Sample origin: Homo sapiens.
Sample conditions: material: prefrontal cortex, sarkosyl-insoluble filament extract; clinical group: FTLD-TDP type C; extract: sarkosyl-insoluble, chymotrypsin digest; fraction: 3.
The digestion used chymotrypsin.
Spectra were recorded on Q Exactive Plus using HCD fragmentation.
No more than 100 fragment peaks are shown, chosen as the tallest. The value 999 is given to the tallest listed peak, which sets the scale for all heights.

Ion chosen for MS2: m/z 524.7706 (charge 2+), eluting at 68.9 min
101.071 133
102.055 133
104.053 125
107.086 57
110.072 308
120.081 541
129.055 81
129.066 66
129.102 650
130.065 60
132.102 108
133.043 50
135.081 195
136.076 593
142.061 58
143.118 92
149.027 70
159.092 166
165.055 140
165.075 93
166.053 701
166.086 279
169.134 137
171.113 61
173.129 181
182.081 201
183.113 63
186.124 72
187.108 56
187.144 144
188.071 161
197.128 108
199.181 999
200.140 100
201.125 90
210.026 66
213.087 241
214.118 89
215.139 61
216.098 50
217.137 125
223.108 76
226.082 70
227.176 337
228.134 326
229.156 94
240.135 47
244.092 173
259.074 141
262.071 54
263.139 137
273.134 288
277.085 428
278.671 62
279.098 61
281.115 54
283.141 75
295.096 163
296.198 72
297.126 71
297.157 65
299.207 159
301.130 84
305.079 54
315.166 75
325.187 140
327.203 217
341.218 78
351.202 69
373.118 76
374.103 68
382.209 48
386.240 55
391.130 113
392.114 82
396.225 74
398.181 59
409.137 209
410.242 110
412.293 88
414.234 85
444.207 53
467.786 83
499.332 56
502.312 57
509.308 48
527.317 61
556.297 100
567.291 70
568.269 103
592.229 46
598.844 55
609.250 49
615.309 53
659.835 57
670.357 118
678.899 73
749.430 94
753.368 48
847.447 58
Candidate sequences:
1. ILGGVSLNEM[+15.9949] (very high, 99%)
Modifications: oxidation on M10
Monoisotopic mass: 1047.5270 Da
Backbone bonds with an ion: 7 of 9
Protein: Syntaxin-binding protein 1 (STXBP1, P61764)
Location: 541-550
Observed mass: 1047.527 Da
Cleavage: one end was not made by the enzyme
Marked peaks:
199.181 a2
166.053 y1
277.085 y2-H2O
227.176 b2
228.134 int. LGG
327.203 int. LGGV
409.137 y3
295.096 y2
102.055 imm E
104.053 imm M
391.130 y3-H2O
214.118 int. GGV
414.234 int. VSLN
392.114 y3-NH3
341.218 b4
315.166 int. SLN
297.157 int. SLN-H2O
527.317 b6
444.207 int. SLNE
609.250 y5
509.308 b6-H2O
592.229 y5-NH3